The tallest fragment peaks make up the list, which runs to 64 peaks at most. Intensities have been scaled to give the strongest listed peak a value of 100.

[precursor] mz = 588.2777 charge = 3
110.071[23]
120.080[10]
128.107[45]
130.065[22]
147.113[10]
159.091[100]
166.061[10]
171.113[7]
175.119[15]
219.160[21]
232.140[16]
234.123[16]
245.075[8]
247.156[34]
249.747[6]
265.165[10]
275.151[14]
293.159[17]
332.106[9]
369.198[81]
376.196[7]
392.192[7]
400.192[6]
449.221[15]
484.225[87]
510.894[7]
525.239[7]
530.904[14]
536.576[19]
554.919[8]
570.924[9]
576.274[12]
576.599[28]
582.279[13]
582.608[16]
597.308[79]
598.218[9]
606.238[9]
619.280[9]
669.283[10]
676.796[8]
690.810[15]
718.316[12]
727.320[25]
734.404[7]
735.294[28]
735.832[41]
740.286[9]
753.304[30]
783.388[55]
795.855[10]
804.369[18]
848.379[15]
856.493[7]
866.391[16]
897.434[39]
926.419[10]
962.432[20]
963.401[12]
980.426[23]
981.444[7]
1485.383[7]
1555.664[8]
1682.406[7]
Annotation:
175.119  y1 +R
232.140  y2 +G
369.198  y3 +H
484.225  y4 +D
597.308  y5 +L
783.388  y6 +W
897.434  y7 +N
449.221  y7++
735.832  y12++
804.369  y13++ +H
536.576  y13+++
293.159  b2 +[Acetyl]-LH
753.304  b6
866.391  b7 +L
980.426  b8 +N
619.280  y10-NH3++
676.796  y11-NH3++
727.320  y12-NH3++
795.855  y13-NH3++
275.151  b2-H2O
376.196  b3-H2O
735.294  b6-H2O
848.379  b7-H2O
963.401  b8-NH3
128.107  a1
265.165  a2
582.279  parent-H2O+++
245.075  internal DE
332.106  internal TDD
110.071  immonium H
159.091  immonium W
582.608  parent-H2O+++ M+1
Best candidate: [Acetyl]-LHTDDELNWLDHGR - firm
Formula: C76H111N23O26
Precursor mass error: +2.4 ppm
Backbone bonds with an ion: 10 of 13
From protein: Talin-1 (TLN1, Q9Y490)
Protein's organism: Homo sapiens
Measured neutral mass: 1761.811 Da

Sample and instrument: Derived from Homo sapiens. Enzyme used for proteolysis: trypsin. Acquired with HCD fragmentation.